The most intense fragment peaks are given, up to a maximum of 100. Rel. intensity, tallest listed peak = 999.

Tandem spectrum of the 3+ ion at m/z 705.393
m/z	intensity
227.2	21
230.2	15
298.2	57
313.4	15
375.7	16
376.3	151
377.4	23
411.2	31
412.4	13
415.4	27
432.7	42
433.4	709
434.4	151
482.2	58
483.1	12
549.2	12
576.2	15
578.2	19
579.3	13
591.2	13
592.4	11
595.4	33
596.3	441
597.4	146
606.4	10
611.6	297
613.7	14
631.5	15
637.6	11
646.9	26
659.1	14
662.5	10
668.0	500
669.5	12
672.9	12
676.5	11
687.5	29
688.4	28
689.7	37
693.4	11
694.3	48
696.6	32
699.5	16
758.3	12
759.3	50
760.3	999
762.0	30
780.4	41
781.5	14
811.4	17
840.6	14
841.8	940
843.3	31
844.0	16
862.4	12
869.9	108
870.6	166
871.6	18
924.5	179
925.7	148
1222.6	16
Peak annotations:
376.3  y1 +K(tmt)
433.4  y2 +G
596.3  y3 +Y
780.4  y5 +AL
924.5  b6
611.6  b9^2 +PEA
668.0  b10^2 +L
760.3  b12^2 +AL
841.8  b13^2 +Y
415.4  y2-H2O
694.3  b11-H2O^2
869.9  b14^2 or y14^2
377.4  y1 iso1
434.4  y2 iso1
597.4  y3 iso1
781.5  y5 iso1
Matches: {"(tmt)-FDTSMIPEALALYGK(tmt)": 0.99}
Theoretical neutral mass: 2113.1535 Da
Cleavages seen: 6 of 14
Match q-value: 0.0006
Species: Paratrimastix pyriformis

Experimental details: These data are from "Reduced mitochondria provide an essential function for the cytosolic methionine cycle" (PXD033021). The analysed material came from Paratrimastix pyriformis. The protein sample was treated with trypsin for digestion. MS2 spectra: CID, acquired on Orbitrap Fusion. MS2 resolution: low (0.5 m/z tolerance).